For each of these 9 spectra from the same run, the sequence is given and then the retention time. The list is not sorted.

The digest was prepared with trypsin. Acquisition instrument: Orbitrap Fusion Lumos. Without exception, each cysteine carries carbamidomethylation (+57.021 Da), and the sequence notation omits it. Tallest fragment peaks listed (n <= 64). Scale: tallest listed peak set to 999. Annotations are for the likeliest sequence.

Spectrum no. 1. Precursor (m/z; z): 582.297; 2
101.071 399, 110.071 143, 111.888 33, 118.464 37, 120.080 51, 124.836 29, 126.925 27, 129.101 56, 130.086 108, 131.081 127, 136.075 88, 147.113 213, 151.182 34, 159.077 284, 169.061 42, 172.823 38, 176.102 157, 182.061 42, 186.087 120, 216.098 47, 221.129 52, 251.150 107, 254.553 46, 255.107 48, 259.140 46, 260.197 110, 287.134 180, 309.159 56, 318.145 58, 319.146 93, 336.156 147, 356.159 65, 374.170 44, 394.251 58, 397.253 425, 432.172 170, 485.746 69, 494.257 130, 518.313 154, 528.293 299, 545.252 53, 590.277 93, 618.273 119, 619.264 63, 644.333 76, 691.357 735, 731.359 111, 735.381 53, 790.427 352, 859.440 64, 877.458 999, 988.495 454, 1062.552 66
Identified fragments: 147.11: y1, 260.20: y2, 397.25: y3, 528.29: y4, 691.36: y5, 790.43: y6, 877.46: y7, 1062.55: y9, 159.08: b2, 287.13: b3, 374.17: b4, 129.10: y1-H2O, 130.09: y1-NH3, 859.44: y7-H2O, 988.50: y8-NH3, 494.26: y8-H2O++, 356.16: b4-H2O, 619.26: b6-NH3, 131.08: a2, 259.14: a3, 186.09: GQ internal, 216.10: QS internal, 251.15: HL internal, 432.17: YMH internal, 545.25: YMHL internal, 101.07: imm(Q), 110.07: imm(H), 136.08: imm(Y)
Leading candidate: TGQSVYMHLK
Est. probability: 99%
Recorded at 5.4 min

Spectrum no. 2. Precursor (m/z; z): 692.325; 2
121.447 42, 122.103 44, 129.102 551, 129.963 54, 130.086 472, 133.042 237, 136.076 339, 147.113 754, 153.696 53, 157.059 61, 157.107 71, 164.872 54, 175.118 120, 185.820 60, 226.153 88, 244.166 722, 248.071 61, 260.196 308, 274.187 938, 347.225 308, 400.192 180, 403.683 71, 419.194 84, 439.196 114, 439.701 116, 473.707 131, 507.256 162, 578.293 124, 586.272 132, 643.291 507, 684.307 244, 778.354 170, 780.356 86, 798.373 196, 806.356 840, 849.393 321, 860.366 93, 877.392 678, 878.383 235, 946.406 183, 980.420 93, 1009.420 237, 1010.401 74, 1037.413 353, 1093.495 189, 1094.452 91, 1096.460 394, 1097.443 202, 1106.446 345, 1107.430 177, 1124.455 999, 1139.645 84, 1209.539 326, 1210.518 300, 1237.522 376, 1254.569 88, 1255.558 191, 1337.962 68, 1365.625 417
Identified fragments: 147.11: y1, 260.20: y2, 347.23: y3, 507.26: y4, 578.29: y5, 798.37: y7, 400.19: b3, 586.27: b4, 643.29: b5, 806.36: b6, 403.68: b6++, 877.39: b7, 439.20: b7++, 1037.41: b8, 1124.46: b9, 1237.52: b10, 129.10: y1-H2O, 130.09: y1-NH3, 780.36: y7-H2O, 1096.46: y9-NH3, 1209.54: y10-H2O, 1210.52: y10-NH3, 860.37: b7-NH3, 1106.45: b9-H2O, 1107.43: b9-NH3, 778.35: a6, 849.39: a7, 1009.42: a8, 133.04: imm(C(cam)), 136.08: imm(Y), 439.70: b7++ M+1
Leading candidate: RNEWGYACSLK
Est. probability: 99%
Recorded at 6.6 min

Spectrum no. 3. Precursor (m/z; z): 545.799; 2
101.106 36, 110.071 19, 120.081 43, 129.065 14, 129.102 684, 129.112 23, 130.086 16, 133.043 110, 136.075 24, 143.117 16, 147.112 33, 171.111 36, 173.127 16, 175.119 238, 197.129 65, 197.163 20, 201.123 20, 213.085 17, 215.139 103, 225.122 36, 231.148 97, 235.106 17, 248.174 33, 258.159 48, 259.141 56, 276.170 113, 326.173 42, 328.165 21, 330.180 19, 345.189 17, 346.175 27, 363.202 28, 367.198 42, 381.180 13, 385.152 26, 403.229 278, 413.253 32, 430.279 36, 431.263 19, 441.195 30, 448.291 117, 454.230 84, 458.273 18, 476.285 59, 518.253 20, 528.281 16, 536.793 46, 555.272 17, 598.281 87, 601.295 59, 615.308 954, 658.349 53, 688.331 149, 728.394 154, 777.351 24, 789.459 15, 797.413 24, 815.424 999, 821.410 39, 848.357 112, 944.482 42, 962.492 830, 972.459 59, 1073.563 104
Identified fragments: 175.12: y1, 403.23: y3, 518.25: y4, 615.31: y5, 728.39: y6, 815.42: y7, 962.49: y8, 276.17: b2, 363.20: b3, 476.29: b4, 598.28: y5-NH3, 797.41: y7-H2O, 944.48: y8-H2O, 258.16: b2-H2O, 259.14: b2-NH3, 345.19: b3-H2O, 346.18: b3-NH3, 458.27: b4-H2O, 101.11: a1, 248.17: a2, 448.29: a4, 536.79: p-H2O++, 173.13: SI-CO internal, 201.12: SI internal, 213.09: PD internal, 235.11: FS internal, 326.17: IPD internal, 441.20: PDLD internal, 120.08: imm(F), 129.11: imm(R)
Leading candidate: KFSIPDLDR
Est. probability: 99%
Recorded at 9.1 min

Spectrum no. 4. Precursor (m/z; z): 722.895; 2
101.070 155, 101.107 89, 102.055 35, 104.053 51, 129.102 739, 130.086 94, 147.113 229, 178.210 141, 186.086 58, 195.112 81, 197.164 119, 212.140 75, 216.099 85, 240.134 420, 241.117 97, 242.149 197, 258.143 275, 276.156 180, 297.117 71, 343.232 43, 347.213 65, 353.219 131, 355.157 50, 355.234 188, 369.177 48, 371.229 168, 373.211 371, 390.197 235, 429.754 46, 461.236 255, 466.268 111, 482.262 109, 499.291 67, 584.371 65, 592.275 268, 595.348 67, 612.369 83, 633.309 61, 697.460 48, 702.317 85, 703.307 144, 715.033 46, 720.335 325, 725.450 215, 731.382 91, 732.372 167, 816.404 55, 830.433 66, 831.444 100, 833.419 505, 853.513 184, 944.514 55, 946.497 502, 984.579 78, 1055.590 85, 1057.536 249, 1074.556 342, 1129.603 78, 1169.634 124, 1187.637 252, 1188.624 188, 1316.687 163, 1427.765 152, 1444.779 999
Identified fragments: 147.11: y1, 276.16: y2, 390.20: y3, 461.24: y4, 592.28: y5, 720.34: y6, 833.42: y7, 946.50: y8, 1074.56: y9, 1187.64: y10, 1316.69: y11, 258.14: b2, 371.23: b3, 499.29: b4, 612.37: b5, 725.45: b6, 853.51: b7, 1055.59: b9, 1169.63: b10, 129.10: y1-H2O, 130.09: y1-NH3, 702.32: y6-H2O, 703.31: y6-NH3, 1057.54: y9-NH3, 240.13: b2-H2O, 241.12: b2-NH3, 353.22: b3-H2O, 482.26: b4-NH3, 595.35: b5-NH3, 101.11: a1, 343.23: a3, 584.37: a5, 697.46: a6, 1444.78: p, 186.09: AN internal, 242.15: IQ internal, 355.23: IQL internal, 101.07: imm(Q), 102.06: imm(E), 104.05: imm(M)
Leading candidate: KEIQLLQMANEK
Est. probability: 99%
Recorded at 8.4 min

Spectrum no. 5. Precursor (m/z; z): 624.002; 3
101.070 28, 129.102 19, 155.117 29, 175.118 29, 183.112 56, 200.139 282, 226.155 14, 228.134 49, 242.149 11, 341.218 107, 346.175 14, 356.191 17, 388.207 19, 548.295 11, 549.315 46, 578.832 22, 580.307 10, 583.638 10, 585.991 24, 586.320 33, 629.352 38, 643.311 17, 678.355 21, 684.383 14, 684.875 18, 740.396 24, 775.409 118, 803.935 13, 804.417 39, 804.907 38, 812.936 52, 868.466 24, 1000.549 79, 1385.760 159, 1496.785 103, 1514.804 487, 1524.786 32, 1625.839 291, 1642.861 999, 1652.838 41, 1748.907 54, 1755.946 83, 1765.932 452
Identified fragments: 175.12: y1, 549.32: y4, 678.36: y5, 775.41: y6, 388.21: y6++, 1000.55: y8, 578.83: y9++, 629.35: y10++, 1385.76: y11, 1514.80: y12, 1642.86: y13, 1755.95: y14, 585.99: y14+++, 228.13: b2, 356.19: b3, 548.30: b9++, 684.38: y11-H2O++, 684.88: y11-NH3++, 1496.79: y12-H2O, 1625.84: y13-NH3, 812.94: y13-H2O++, 200.14: a2, 226.16: PK internal, 242.15: LQ internal, 101.07: imm(Q), 586.32: y14+++ M+1
Leading candidate: NLQEQTRPKPEFNIR
Est. probability: 99%
Recorded at 6.1 min

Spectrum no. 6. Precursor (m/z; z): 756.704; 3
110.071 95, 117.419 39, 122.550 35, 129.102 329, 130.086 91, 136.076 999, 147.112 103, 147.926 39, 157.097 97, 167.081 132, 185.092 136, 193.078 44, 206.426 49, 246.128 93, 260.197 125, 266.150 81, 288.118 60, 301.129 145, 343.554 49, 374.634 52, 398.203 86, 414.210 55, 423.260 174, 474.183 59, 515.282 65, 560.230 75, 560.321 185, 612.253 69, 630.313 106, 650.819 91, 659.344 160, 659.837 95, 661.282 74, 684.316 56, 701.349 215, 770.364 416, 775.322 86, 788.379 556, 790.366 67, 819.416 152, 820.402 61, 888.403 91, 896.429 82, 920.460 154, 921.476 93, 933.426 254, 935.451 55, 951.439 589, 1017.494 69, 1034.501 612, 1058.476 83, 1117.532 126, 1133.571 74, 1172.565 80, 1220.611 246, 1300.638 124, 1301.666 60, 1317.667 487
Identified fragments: 147.11: y1, 260.20: y2, 423.26: y3, 560.32: y4, 819.42: y6, 920.46: y7, 1034.50: y8, 1133.57: y9, 1220.61: y10, 1317.67: y11, 659.34: y11++, 515.28: b5, 630.31: b6, 701.35: b7, 788.38: b8, 951.44: b9, 129.10: y1-H2O, 130.09: y1-NH3, 1017.49: y8-NH3, 1300.64: y11-NH3, 650.82: y11-NH3++, 684.32: b7-NH3, 770.36: b8-H2O, 933.43: b9-H2O, 1117.53: b11-H2O, 157.10: PS-CO internal, 167.08: PS-H2O internal, 185.09: PS internal, 288.12: DAT internal, 301.13: HY internal, 398.20: PSVN internal, 560.23: CVHY internal, 110.07: imm(H), 136.08: imm(Y)
Leading candidate: KVDATDASYPSVNTCVHYLK
Est. probability: 99%
Recorded at 8.0 min

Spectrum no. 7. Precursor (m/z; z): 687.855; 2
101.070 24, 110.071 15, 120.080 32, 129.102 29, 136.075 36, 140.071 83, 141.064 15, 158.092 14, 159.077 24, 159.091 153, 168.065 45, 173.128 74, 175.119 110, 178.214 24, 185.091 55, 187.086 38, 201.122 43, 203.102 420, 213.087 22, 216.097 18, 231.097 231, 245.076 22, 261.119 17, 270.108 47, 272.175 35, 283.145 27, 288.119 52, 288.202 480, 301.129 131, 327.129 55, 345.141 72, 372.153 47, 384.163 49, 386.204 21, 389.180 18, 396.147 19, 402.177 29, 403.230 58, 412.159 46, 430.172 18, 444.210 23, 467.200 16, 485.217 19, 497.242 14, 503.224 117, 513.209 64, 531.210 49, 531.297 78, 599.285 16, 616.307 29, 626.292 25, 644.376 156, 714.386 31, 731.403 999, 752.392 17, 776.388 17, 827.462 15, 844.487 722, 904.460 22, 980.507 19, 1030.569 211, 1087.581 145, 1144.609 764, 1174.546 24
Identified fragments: 175.12: y1, 288.20: y2, 403.23: y3, 644.38: y5, 731.40: y6, 844.49: y7, 1030.57: y8, 1087.58: y9, 1144.61: y10, 231.10: b2, 288.12: b3, 345.14: b4, 158.09: y1-NH3, 386.20: y3-NH3, 714.39: y6-NH3, 827.46: y7-NH3, 213.09: b2-H2O, 270.11: b3-H2O, 327.13: b4-H2O, 513.21: b5-H2O, 626.29: b6-H2O, 203.10: a2, 173.13: IS-CO internal, 201.12: IS internal, 301.13: GGW internal, 430.17: EGGW internal, 444.21: SLQD internal, 101.07: imm(Q), 159.09: imm(W)
Leading candidate: TEGGWISLQDLR
Est. probability: 99%
Recorded at 12.9 min

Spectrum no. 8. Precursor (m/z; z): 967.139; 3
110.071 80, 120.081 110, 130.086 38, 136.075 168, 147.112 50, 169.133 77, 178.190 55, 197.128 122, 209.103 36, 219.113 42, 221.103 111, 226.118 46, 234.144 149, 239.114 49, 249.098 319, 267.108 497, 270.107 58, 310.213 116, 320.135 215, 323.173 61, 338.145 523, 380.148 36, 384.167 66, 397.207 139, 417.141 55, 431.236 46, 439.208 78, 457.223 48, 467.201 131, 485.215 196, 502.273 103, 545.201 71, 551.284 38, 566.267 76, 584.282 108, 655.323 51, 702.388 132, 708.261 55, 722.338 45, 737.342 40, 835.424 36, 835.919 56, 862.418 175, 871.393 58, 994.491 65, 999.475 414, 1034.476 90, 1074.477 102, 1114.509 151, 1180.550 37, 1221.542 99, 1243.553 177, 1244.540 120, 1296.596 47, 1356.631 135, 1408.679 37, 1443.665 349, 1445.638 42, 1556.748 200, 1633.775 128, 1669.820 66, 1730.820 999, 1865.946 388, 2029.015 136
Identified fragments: 431.24: y3, 502.27: y4, 702.39: y6, 862.42: y7, 999.48: y8, 1114.51: y9, 1243.55: y10, 1356.63: y11, 1443.67: y12, 722.34: y12++, 1556.75: y13, 1669.82: y14, 835.42: y14++, 1865.95: y16, 2029.02: y17, 267.11: b2, 338.15: b3, 485.22: b4, 584.28: b5, 655.32: b6, 871.39: b8, 249.10: b2-H2O, 320.14: b3-H2O, 467.20: b4-H2O, 239.11: a2, 169.13: PV-CO internal, 197.13: PV internal, 209.10: HA internal, 219.11: AF internal, 310.21: PVI internal, 380.15: SEY internal, 110.07: imm(H), 120.08: imm(F), 136.08: imm(Y), 835.92: y14++ M+1
Leading candidate: EHAFVASEYPVILSIEDHCSIAQQR
Est. probability: 99%
Recorded at 12.4 min

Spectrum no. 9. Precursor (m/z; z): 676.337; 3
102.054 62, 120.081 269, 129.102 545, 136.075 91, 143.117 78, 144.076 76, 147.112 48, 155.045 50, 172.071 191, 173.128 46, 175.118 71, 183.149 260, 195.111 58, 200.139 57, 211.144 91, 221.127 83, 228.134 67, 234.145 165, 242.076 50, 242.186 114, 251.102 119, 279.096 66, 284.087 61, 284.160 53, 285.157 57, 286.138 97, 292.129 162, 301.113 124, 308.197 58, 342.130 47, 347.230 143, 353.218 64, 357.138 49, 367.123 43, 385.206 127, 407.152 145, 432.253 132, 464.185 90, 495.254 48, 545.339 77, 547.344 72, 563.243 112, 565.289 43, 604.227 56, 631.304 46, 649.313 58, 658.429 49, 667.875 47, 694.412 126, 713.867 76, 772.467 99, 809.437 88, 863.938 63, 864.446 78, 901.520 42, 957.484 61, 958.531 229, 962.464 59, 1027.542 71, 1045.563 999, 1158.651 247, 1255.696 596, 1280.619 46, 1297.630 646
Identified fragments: 147.11: y1, 234.15: y2, 347.23: y3, 547.34: y5, 694.41: y6, 809.44: y7, 1297.63: y11, 649.31: y11++, 863.94: y15++, 172.07: b2, 301.11: b3, 129.10: y1-H2O, 155.05: b2-NH3, 284.09: b3-NH3, 144.08: a2, 342.13: PED internal, 604.23: PEDFD internal, 102.05: imm(E), 120.08: imm(F), 864.45: y15++ M+1
Leading candidate: NGETSLKPEDFDFTVLSK
Est. probability: 99%
Recorded at 12.5 min